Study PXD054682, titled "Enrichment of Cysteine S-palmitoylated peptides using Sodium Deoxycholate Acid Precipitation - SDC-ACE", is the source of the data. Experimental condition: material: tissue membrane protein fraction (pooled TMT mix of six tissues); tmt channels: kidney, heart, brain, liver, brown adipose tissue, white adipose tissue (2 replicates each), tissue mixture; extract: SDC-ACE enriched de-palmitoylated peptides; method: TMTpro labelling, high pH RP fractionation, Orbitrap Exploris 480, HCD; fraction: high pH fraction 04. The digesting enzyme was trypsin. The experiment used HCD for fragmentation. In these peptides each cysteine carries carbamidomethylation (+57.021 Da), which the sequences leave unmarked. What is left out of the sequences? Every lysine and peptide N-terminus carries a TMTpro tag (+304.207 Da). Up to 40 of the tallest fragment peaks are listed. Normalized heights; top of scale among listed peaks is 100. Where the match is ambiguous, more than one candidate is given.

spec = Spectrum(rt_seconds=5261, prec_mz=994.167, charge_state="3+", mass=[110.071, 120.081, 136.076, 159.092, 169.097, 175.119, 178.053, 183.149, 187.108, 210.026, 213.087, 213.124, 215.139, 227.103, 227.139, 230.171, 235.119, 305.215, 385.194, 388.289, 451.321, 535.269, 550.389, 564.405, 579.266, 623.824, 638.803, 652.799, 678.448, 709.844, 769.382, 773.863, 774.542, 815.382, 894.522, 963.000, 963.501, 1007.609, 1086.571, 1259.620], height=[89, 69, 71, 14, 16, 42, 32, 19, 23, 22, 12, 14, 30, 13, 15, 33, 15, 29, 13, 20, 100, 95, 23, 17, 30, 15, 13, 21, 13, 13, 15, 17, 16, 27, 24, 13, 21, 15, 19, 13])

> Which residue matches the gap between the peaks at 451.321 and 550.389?
The difference is 99.068, which corresponds to valine (V), residue mass 99.068.

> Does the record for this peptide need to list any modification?
Yes, this peptide has deamidation on N1.

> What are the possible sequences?
N(deam)DPHLCDFIETYYLSEQVK - 0.95

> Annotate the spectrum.
y1 (451.321), b2 (535.269), immonium H (110.071), immonium Y (136.076), immonium F (120.081), b7++ (579.266), whole tag (305.215), b11-H2O++ (815.382), y5 (894.522), y2 (550.389), b8++ (652.799), b10++ (773.863), b4 (769.382), y6 (1007.609), internal PH (235.119), y3 (678.448), b4++ (385.194), internal DP (213.087)

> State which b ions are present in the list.
b2, b4, b7, b8 and b10.

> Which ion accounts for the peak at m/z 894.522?
The peak at m/z 894.522 comes from y5, that is, the last 5 residues (SEQVK), charge 1+.